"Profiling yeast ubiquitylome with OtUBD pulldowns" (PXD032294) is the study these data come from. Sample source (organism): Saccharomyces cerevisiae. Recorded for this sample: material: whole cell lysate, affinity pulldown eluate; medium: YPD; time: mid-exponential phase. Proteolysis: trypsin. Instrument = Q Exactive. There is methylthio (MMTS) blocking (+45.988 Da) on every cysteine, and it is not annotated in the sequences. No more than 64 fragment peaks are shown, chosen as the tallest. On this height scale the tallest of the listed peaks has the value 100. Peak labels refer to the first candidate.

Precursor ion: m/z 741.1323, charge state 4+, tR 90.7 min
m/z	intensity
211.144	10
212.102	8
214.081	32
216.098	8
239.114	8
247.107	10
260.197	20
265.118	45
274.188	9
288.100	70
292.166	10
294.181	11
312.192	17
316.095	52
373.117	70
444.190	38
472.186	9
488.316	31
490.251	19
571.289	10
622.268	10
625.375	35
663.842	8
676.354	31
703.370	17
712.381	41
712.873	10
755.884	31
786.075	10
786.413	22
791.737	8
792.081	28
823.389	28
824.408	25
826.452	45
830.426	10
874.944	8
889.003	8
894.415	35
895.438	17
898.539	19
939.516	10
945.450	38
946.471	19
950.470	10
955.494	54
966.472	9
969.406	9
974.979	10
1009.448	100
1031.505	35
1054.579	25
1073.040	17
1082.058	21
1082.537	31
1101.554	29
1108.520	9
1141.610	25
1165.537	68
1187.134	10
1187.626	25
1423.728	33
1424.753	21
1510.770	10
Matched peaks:
ion	m/z
a2	265.118
y2	274.188
internal PLT-H2O	294.181
internal PLT	312.192
y4	488.316
b5-H2O	571.289
y5	625.375
y12++	663.842
y13-H2O++	703.370
y13++	712.381
y14++	755.884
y22+++	791.737
y15++	824.408
y7	826.452
y16++	874.944
y8	955.494
y18-NH3++	966.472
y18++	974.979
y19++	1031.505
y9	1054.579
y20-H2O++	1073.040
y20++	1082.058
y10	1141.610
y22++	1187.134
y22++ M+1	1187.626
y13	1423.728
y14	1510.770
Proposed peptide: EYKPAPLTLAETHSPNASVENSHTIVR [confident]
Molecular formula: C129H205N37O43
Precursor mass error: +0.3 ppm
Bond coverage: 16 of 26
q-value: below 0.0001
Protein's organism: Saccharomyces cerevisiae